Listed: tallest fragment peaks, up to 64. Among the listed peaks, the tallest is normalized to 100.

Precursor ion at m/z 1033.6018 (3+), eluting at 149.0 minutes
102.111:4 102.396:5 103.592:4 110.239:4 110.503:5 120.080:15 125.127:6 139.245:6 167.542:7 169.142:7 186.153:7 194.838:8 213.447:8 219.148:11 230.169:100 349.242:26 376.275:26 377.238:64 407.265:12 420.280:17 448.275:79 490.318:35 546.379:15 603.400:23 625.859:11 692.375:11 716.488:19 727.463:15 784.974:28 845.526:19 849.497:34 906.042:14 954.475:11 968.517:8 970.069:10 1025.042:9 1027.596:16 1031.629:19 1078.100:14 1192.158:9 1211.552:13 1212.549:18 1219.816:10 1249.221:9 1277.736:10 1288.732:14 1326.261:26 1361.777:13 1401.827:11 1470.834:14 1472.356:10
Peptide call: (+229.16)-FAPPLVIK(+229.16)EDEIQESVEIINK(+229.16)
Match probability: 99%
Monoisotopic mass: 3097.7883 Da | Error: -1.5 ppm | From protein: Ornithine aminotransferase (OAT, A0ABI7WPD1) | Residues: 462-482 | Measured neutral mass: 3097.784 Da | Order taken from the database: P4-E9
Fragment annotation:
| m/z | ion |
|---|---|
| 376.275 | y1 |
| 490.318 | y2 |
| 603.400 | y3 |
| 716.488 | y4 |
| 845.526 | y5 |
| 1031.629 | y7 |
| 1288.732 | y9 |
| 1401.827 | y10 |
| 1277.736 | y18^2 |
| 1326.261 | y19^2 |
| 1361.777 | y20^2 |
| 377.238 | b1 |
| 448.275 | b2 |
| 727.463 | b9^2 |
| 784.974 | b10^2 |
| 849.497 | b11^2 |
| 906.042 | b12^2 |
| 970.069 | b13^2 |
| 1078.100 | b15^2 |
| 1192.158 | b17^2 |
| 349.242 | a1 |
| 420.280 | a2 |
| 1027.596 | p-H2O^3 |
| 407.265 | PPLV internal |
| 120.080 | immonium F |
| 230.169 | intact tag |

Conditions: The sample was prepared from Felis catus. Proteolysis: trypsin. Instrument for these spectra: Orbitrap Fusion Lumos.